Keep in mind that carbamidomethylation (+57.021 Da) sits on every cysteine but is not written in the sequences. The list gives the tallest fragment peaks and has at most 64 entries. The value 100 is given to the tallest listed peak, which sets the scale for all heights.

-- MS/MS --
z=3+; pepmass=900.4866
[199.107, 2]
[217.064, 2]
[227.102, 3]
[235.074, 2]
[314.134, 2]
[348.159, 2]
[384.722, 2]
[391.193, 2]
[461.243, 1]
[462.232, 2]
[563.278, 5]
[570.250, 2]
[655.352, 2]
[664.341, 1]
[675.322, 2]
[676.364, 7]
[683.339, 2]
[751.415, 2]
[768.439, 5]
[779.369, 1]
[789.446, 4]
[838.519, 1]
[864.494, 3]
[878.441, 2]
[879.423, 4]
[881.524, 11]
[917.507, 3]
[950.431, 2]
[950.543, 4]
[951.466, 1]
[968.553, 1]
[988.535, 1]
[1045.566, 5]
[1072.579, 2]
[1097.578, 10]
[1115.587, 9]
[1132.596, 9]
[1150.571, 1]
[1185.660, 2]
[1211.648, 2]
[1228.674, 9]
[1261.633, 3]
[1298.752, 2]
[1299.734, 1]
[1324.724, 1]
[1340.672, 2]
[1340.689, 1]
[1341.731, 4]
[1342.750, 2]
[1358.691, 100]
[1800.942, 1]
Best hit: [Carbamyl]-LGKGQQLISM[Oxidation]LIPESGAQILTASER
Probability: 0.50
Other candidates: LGK[Carbamyl]GQQLISM[Oxidation]LIPESGAQILTASER (0.35)
Identified fragments for the leading candidate: 199.107 int PE-CO, 217.064 int SM[Oxidation]-H2O, 227.102 int PE, 235.074 int SM[Oxidation], 314.134 int PES, 348.159 int ISM[Oxidation], 384.722 b7 2+, 391.193 y3, 461.243 int LISM[Oxidation], 462.232 y4, 563.278 y5, 570.250 int PESGAQ, 655.352 b6, 676.364 y6, 751.415 b7-NH3, 768.439 b7, 789.446 y7, 864.494 b8-NH3, 881.524 b8, 917.507 y8, 950.543 b9-H2O, 968.553 b9, 988.535 y9, 1045.566 y10, 1097.578 b10-H2O, 1115.587 b10, 1132.596 y11, 1211.648 b11-NH3, 1228.674 b11, 1261.633 y12, 1324.724 b12-NH3, 1340.672 y13-H2O, 1358.691 y13

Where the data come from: The analysed material came from Pseudomonas aeruginosa BWHPSA046. Recorded for this sample: strain: PAO1; material: total cell lysate; extract: streptavidin enrichment of desthiobiotin-clicked proteins. The sample was digested using trypsin. Acquired on Q Exactive Plus. Fragment peaks have been charge-reduced to 1+ wherever their charge could be determined.